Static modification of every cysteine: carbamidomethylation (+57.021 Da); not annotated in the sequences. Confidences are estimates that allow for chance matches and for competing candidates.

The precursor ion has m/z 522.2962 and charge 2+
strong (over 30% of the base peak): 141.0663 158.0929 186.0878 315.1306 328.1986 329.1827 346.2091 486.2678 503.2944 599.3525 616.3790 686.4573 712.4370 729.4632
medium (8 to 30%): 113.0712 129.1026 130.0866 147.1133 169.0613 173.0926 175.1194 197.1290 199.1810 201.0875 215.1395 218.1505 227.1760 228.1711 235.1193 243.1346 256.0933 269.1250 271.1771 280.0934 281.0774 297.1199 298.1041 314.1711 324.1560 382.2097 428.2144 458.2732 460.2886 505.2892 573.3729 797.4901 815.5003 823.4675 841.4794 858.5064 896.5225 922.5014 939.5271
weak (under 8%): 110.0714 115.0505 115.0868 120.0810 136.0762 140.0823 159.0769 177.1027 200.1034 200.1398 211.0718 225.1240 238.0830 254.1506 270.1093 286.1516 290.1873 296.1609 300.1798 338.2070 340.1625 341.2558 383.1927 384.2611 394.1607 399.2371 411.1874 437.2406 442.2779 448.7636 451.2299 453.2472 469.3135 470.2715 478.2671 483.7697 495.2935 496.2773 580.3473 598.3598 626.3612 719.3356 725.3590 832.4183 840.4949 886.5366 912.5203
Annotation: 129.1026 (y1-18), 130.0866 (y1-17), 147.1133 (y1), 158.0929 (a2), 169.0613 (b2-17), 173.0926 (int. AE-28), 186.0878 (b2), 199.1810 (int. LL-28), 200.1034 (int. QA), 200.1398 (y2-18), 201.0875 (int. AE), 215.1395 (int. EL-28), 218.1505 (y2), 225.1240 (int. EL-18), 227.1760 (int. LL), 243.1346 (int. EL), 271.1771 (int. LR[Deamidated]), 286.1516 (int. R[Deamidated]Q), 296.1609 (int. AEL-18), 297.1199 (b3-18), 298.1041 (b3-17), 300.1798 (y5-17^2), 314.1711 (int. AEL), 315.1306 (b3), 328.1986 (y3-18), 329.1827 (y3-17), 346.2091 (y3), 384.2611 (int. LLR[Deamidated]), 399.2371 (int. LR[Deamidated]Q), 411.1874 (b4-17), 428.2144 (b4), 470.2715 (int. LR[Deamidated]QA), 486.2678 (y4-17), 503.2944 (y4), 599.3525 (y5-17), 616.3790 (y5), 712.4370 (y6-17), 729.4632 (y6), 840.4949 (y7-18), 841.4794 (y7-17), 858.5064 (y7), 912.5203 (y8-17)
Match: NAELLR[Deamidated]QAK (confidence 65%); NAELLRQ[Deamidated]AK (confidence 35%)
The fragments leave the site open.

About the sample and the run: Organism: Homo sapiens. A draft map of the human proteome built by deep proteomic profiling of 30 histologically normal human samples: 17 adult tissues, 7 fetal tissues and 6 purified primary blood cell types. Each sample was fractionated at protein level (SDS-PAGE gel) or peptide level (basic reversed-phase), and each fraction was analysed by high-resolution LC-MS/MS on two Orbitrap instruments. Experimental condition: clinical group: histologically normal; time: adult; material: spinal cord; extract: SDS-PAGE gel protein fractionation; method: gel fractionation, LTQ Orbitrap Elite; fraction: 16. Enzyme: trypsin. For these spectra the fragmentation method was HCD.